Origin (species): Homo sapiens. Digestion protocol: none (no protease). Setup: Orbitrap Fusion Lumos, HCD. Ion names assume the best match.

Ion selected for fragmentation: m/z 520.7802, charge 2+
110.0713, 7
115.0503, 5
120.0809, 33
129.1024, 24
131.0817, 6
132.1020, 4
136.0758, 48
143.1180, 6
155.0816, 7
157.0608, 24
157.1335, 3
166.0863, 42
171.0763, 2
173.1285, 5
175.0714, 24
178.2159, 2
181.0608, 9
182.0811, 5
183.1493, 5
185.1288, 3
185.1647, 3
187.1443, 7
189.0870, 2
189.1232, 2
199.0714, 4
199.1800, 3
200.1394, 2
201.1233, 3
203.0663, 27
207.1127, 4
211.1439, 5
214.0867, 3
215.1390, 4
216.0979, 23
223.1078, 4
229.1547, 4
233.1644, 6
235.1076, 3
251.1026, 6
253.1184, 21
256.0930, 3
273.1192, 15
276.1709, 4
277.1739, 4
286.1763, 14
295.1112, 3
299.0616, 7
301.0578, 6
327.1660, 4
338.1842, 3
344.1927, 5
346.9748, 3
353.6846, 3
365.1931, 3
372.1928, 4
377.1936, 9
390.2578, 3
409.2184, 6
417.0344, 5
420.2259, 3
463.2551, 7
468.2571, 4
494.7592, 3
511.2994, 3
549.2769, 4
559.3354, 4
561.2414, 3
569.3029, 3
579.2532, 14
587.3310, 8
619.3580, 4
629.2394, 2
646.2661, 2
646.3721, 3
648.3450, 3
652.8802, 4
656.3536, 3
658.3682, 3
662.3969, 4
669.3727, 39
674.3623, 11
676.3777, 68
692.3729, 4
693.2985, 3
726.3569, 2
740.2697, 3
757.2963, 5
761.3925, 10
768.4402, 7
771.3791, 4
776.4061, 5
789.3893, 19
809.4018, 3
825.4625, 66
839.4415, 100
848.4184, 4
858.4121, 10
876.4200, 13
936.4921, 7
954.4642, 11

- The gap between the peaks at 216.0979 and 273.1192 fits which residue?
  Here the gap is 57.0213, a match for glycine (G) with its residue mass of 57.0215.

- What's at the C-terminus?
  Residue: tyrosine (Y).

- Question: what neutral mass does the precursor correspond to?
  Computed: 1039.546 Da. Method: (m/z − 1.00728) × 2.

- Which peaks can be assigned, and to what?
  - y1 +Y, 182.08
- y2 +R, 338.18
- y3 +A, 409.22
- y5 +FL, 669.37
- y6 +V, 768.44
- y7 +G, 825.46
- b2 +SQ, 216.10
- b3 +G, 273.12
- y8-NH3, 936.49
- b2-NH3, 199.07
- b3-NH3, 256.09
- immonium F, 120.08
- immonium Y, 136.08

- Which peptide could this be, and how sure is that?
  SQGVFLARY, very high, 99%
Likely also present: SDYGRPLSF/2 at m/z 521.25, with y1 166.09, b2 203.07, y2 253.12, y4 463.26, b5 579.25, y5 619.36, y6 676.38, b7 789.39, y7 839.44, b8 876.42, y8 954.46